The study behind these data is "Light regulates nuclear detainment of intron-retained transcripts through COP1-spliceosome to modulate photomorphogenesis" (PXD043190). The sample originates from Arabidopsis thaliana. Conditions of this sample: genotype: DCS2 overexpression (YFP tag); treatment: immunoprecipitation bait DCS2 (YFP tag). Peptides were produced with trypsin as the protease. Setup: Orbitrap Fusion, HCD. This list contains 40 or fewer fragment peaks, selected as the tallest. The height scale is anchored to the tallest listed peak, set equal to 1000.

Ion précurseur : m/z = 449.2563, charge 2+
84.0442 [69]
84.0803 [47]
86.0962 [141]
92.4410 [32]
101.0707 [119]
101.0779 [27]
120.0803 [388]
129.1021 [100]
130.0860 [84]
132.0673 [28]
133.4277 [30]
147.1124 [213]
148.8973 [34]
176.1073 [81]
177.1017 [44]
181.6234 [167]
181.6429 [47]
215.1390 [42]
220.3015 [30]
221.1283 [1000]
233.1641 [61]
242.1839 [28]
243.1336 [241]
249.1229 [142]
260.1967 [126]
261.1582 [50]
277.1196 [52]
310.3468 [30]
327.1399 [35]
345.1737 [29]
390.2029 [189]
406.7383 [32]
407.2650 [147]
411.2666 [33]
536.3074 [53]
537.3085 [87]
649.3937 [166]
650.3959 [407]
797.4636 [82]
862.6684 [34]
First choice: TFLEFLK
Confidence in the match: 0.99
Modifications: none
Elemental formula: C45H68N8O11
Precursor error: -3.0 ppm
Intensity explained: 70%
Bond coverage: 5 of 6
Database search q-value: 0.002
Order not fixed by the main ion series: T1-F2
Assignments: 84.0442 (immonium E-H2O); 84.0803 (immonium K-NH3); 86.0962 (immonium L/I); 120.0803 (immonium F); 129.1021 (y1-H2O+); 130.0860 (y1-NH3+); 147.1124 (y1+); 215.1390 (int LE-CO); 221.1283 (a2+); 233.1641 (int FL-CO); 242.1839 (y2-H2O+); 243.1336 (int LE); 249.1229 (b2+); 260.1967 (y2+); 261.1582 (int FL); 277.1196 (int EF); 390.2029 (int FLE); 407.2650 (y3+); 536.3074 (y4+); 649.3937 (y5+)